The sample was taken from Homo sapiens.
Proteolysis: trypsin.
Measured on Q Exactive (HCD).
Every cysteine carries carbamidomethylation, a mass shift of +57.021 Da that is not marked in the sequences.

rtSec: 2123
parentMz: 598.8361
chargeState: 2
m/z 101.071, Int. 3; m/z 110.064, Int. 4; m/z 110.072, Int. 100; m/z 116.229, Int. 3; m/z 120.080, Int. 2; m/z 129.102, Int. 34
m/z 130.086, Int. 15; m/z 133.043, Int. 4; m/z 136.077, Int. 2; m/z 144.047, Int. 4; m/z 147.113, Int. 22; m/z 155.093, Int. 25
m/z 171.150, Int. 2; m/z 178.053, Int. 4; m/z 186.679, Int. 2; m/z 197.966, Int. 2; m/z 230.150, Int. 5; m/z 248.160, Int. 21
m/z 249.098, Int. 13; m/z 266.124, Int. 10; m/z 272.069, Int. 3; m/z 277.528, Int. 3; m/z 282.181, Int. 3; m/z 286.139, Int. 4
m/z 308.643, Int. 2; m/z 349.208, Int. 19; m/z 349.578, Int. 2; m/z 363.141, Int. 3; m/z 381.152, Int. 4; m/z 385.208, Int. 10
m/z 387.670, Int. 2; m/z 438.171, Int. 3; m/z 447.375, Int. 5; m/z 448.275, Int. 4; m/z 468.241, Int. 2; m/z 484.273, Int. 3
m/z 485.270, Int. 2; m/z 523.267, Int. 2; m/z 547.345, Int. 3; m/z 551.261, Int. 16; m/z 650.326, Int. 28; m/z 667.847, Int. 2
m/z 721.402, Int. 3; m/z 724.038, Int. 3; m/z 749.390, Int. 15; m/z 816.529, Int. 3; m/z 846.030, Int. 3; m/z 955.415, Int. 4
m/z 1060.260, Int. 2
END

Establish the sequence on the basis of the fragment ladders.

Precursor record: m/z 598.8361 | charge 2+ | neutral mass 1195.658 Da.

y ions, from the C-terminus, starting at water plus a proton (19.018):
y1 147.113: +128.095 = K
y2 248.160: +101.047 = T
y3 349.208: +101.048 = T
y4 448.275: +99.067 = V
y5 547.345: +99.070 = V
y? 816.529: +269.184 = a gap that fits L/I + R (order open)
What is left from the last y ion to MH+: 380.14 = an open gap

b series | from N-terminus | start H+ (1.007):
b2 266.124: +265.117 = a gap that fits H + Q (order open)
b3 381.152: +115.028 = D
b4 438.171: +57.019 = G
b5 551.261: +113.090 = L/I
b6 650.326: +99.065 = V
b7 749.390: +99.064 = V

Combined: [265.117 Da]DGLVVVTTK. These steps give only the mass of each gap. L stands for leucine or isoleucine, which have the same mass.

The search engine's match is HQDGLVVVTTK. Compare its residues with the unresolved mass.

Gap 265.117 -> HQ (265.117)
Its calculated mass is 1195.656 Da, and the precursor gives 1195.658.

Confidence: 0.99
Fragment ions: 101.071 -> Imm-Q | 110.072 -> Imm-H | 129.102 -> y1-H2O+ | 130.086 -> y1-NH3+ | 147.113 -> y1+ | 230.150 -> y2-H2O+ | 248.160 -> y2+ | 249.098 -> b2-NH3+ | 266.124 -> b2+ | 286.139 -> DGL internal | 349.208 -> y3+ | 363.141 -> b3-H2O+ | 381.152 -> b3+ | 385.208 -> DGLV internal | 438.171 -> b4+ | 448.275 -> y4+ | 547.345 -> y5+ | 551.261 -> b5+ | 650.326 -> b6+ | 721.402 -> a7+ | 749.390 -> b7+ | 816.529 -> y8+